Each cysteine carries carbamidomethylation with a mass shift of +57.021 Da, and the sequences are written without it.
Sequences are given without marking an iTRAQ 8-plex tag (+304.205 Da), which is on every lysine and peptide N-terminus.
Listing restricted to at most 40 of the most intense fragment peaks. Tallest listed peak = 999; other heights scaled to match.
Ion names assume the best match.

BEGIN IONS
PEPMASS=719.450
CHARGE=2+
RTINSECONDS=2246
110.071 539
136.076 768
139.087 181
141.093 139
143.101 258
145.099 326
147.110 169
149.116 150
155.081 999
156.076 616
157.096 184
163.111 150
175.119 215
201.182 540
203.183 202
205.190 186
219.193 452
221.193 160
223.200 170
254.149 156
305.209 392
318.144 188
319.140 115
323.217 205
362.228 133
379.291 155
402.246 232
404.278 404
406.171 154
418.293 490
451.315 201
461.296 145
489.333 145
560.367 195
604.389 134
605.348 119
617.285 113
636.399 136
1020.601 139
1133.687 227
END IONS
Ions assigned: 305.209: cleaved tag, 418.293: b1, 451.315: y1, 489.333: b2, 560.367: b3, 636.399: y3, 1020.601: y7
Ranked matches:
* IAALEGQK, probability 90%
Formula: C50[13C]14H112N16[15N]2O18
Calculated monoisotopic mass: 1436.8812 Da
Bond coverage: 5 of 7
Neutral mass: 1436.885 Da

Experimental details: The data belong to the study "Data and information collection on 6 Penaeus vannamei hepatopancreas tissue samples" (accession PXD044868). Sample: Penaeus vannamei. Cleavage enzyme: trypsin. Instrument used: Q Exactive HF.